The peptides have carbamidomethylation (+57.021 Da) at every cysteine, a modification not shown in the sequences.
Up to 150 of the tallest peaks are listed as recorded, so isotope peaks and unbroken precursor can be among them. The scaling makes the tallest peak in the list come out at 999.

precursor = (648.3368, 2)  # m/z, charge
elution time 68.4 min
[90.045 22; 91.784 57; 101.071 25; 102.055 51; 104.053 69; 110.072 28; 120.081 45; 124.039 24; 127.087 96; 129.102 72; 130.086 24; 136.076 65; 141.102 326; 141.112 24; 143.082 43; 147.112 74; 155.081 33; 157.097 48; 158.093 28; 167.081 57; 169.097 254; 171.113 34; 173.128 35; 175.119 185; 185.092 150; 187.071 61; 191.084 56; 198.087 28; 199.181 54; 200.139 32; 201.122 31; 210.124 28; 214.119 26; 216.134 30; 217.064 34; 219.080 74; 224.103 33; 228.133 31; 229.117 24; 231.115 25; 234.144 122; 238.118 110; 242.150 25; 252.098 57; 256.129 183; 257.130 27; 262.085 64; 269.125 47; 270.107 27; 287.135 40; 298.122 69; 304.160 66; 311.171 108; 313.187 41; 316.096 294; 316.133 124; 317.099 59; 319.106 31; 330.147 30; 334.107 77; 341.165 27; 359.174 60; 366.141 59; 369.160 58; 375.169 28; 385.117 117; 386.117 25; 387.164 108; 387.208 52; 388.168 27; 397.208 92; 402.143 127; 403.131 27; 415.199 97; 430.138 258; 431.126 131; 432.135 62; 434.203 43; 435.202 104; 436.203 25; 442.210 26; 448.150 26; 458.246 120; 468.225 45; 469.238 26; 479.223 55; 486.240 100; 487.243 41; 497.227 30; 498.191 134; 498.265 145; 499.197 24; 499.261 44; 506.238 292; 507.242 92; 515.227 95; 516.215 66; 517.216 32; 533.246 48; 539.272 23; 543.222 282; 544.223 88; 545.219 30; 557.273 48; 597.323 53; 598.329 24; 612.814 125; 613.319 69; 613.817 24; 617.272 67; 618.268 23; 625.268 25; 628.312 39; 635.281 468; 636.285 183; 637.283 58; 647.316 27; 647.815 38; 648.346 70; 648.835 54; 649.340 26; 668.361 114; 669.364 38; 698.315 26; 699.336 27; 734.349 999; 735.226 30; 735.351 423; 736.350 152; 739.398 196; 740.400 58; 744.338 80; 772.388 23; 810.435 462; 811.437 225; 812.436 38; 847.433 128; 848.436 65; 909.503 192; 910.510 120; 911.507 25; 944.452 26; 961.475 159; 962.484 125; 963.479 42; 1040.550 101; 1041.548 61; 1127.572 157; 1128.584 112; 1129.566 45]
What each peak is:
104.05 → imm M
129.10 → y(1)-H2O
130.09 → y(1)-NH3
136.08 → imm Y
141.10 → a(2)
147.11 → y(1)
169.10 → b(2)
214.12 → int AAA
216.13 → y(2)-H2O
228.13 → a(3)
234.14 → y(2)
238.12 → b(3)-H2O
242.15 → int VAA
256.13 → b(3)
257.13 → b(3) iso1
298.12 → int PSM-H2O
313.19 → int VAAA
316.13 → int PSM
369.16 → b(4)-H2O
397.21 → y(3)
415.20 → int PSMV
458.25 → a(5)
468.23 → b(5)-H2O
486.24 → b(5)
487.24 → b(5) iso1
557.27 → b(6)
597.32 → y(5)
598.33 → y(5) iso1
612.81 → y(12)++
613.32 → y(12)++ iso1
613.82 → y(12)++ iso2
628.31 → b(7)
668.36 → y(6)
669.36 → y(6) iso1
739.40 → y(7)
740.40 → y(7) iso1
810.44 → y(8)
811.44 → y(8) iso1
812.44 → y(8) iso2
909.50 → y(9)
910.51 → y(9) iso1
911.51 → y(9) iso2
1040.55 → y(10)
1041.55 → y(10) iso1
1127.57 → y(11)
1128.58 → y(11) iso1
Peptide: APSMVAAAVTYSK
Conf.: confident
Formula: C57H94N14O18S; Calculated mass: 1294.6591 Da; Precursor mass error: -0.1 ppm; Bond coverage: 11 of 12; Protein match: ATP synthase F(0) complex subunit g, mitochondrial (Atp5mg, Q9CPQ8); Residues whose order the peaks leave open: V9-T10

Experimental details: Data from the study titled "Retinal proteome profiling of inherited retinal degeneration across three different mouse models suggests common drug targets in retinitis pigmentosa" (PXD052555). The sample is from Mus musculus. Retinal proteomes of inherited retinal degeneration mouse models were compared with age- and sex-matched wild-type mice to find shared disease pathways and possible drug targets in retinitis pigmentosa. This set holds the rd10 cohort reared in darkness to postnatal day 28, then moved to cyclic light and sampled at postnatal day 38, with 6 rd10 and 6 wild-type retinas analysed by data-dependent acquisition. The sample: material: retina; genotype: wild type; health: healthy; time: postnatal day 38; setting: dark rearing to postnatal day 28, then cyclic light rearing for 9 days; sex: male. Proteolytic enzyme: trypsin. MS2 spectra: HCD, acquired on Q Exactive.